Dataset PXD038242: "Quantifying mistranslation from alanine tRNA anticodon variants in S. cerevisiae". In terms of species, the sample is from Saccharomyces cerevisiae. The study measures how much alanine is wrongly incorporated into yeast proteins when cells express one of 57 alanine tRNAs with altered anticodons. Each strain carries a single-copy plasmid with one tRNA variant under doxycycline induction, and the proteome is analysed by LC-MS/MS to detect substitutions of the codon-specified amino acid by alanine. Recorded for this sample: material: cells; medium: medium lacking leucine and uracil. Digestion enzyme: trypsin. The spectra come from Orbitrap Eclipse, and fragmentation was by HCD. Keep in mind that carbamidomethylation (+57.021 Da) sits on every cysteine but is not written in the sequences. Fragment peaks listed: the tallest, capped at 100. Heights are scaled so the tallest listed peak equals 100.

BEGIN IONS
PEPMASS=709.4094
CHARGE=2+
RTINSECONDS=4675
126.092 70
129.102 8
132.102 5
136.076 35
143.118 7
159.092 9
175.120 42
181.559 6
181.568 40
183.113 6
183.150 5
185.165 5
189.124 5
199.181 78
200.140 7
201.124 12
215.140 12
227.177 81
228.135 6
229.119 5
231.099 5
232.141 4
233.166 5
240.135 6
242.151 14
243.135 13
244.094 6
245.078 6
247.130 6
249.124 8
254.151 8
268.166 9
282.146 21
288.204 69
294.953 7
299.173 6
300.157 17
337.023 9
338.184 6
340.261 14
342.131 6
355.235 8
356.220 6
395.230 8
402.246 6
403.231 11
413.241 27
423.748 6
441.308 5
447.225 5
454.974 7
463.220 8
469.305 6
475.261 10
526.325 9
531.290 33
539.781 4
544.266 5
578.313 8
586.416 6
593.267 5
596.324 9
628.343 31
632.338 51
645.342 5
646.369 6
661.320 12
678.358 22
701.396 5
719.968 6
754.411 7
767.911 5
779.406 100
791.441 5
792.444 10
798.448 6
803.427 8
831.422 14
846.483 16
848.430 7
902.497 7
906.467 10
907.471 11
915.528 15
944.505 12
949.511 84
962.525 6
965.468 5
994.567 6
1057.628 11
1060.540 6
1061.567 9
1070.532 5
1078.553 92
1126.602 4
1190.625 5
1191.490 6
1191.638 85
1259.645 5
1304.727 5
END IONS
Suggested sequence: LLLEK[Acetyl]FTQDIR (0.99)
Elemental formula: C65H108N16O19 | Bonds covered: 10 of 10 | From protein: Polynucleotide 5'-hydroxyl-kinase GRC3 (GRC3, Q07845) | Position in protein: 258-268 | Species: Saccharomyces cerevisiae | Neutral mass: 1416.804 Da | Order taken from the database: none
Peaks accounted for: imm(K(ac)-NH3) = 126.09 | imm(K(ac)) = 143.12 | y(1) = 175.12 | a(2) = 199.18 | internal DI-CO = 201.12 | internal LE-CO = 215.14 | b(2) = 227.18 | internal DI = 229.12 | internal LE = 243.14 | internal QD = 244.09 | internal FT = 249.12 | internal EK[Acetyl]-H2O = 282.15 | y(2) = 288.20 | internal EK[Acetyl] = 300.16 | b(3) = 340.26 | internal LLE = 356.22 | internal LEK[Acetyl]-H2O = 395.23 | y(3) = 403.23 | internal LEK[Acetyl] = 413.24 | a(4) = 441.31 | internal EK[Acetyl]F = 447.23 | b(4) = 469.31 | y(7)++ = 475.26 | internal LLEK[Acetyl] = 526.33 | y(4) = 531.29 | y(8)++ = 539.78 | y(9)++ = 596.32 | y(5) = 632.34 | y(6) = 779.41 | y(7) = 949.51 | y(8)-H2O = 1060.54 | y(8) = 1078.55 | y(9) = 1191.64 | y(10) = 1304.73